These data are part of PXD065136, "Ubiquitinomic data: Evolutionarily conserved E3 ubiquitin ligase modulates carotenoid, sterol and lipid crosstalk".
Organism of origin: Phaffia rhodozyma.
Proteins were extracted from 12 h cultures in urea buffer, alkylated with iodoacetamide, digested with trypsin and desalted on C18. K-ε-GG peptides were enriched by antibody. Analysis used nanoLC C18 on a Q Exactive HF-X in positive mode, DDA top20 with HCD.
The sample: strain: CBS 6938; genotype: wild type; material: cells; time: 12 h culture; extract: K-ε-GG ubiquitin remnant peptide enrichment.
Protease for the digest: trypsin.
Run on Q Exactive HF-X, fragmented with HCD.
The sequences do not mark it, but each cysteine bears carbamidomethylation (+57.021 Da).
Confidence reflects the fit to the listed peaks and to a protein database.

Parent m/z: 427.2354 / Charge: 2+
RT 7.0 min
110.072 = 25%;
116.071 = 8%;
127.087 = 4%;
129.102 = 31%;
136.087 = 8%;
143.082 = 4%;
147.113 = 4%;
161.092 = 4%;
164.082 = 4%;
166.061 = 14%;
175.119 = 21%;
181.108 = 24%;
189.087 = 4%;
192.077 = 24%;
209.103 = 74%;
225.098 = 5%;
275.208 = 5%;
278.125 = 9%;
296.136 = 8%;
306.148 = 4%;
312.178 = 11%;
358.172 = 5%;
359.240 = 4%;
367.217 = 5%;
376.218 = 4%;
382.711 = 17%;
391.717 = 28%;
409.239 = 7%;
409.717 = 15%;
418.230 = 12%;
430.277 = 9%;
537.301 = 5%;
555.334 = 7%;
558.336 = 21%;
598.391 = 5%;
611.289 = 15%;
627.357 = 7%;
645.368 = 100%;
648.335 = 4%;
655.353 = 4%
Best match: AHSQAAIR
Conf.: firm, 99%
Chemical formula: C35H60N14O11 | Monoisotopic mass: 852.4566 Da | Matched intensity: 66%
Assignments:
110.072 = 25% imm(H);
116.071 = 8% none;
127.087 = 4% none;
129.102 = 31% none;
136.087 = 8% none;
143.082 = 4% internal-AA;
147.113 = 4% none;
161.092 = 4% none;
164.082 = 4% none;
166.061 = 14% none;
175.119 = 21% y1;
181.108 = 24% a2;
189.087 = 4% none;
192.077 = 24% none;
209.103 = 74% b2;
225.098 = 5% internal-HS;
275.208 = 5% none;
278.125 = 9% b3-H2O;
296.136 = 8% b3;
306.148 = 4% none;
312.178 = 11% none;
358.172 = 5% internal-SQAA;
359.240 = 4% y3;
367.217 = 5% none;
376.218 = 4% none;
382.711 = 17% y7-H2O++;
391.717 = 28% y7++;
409.239 = 7% none;
409.717 = 15% none;
418.230 = 12% precursor-H2O++;
430.277 = 9% y4;
537.301 = 5% none;
555.334 = 7% none;
558.336 = 21% y5;
598.391 = 5% none;
611.289 = 15% none;
627.357 = 7% y6-H2O;
645.368 = 100% y6;
648.335 = 4% none;
655.353 = 4% none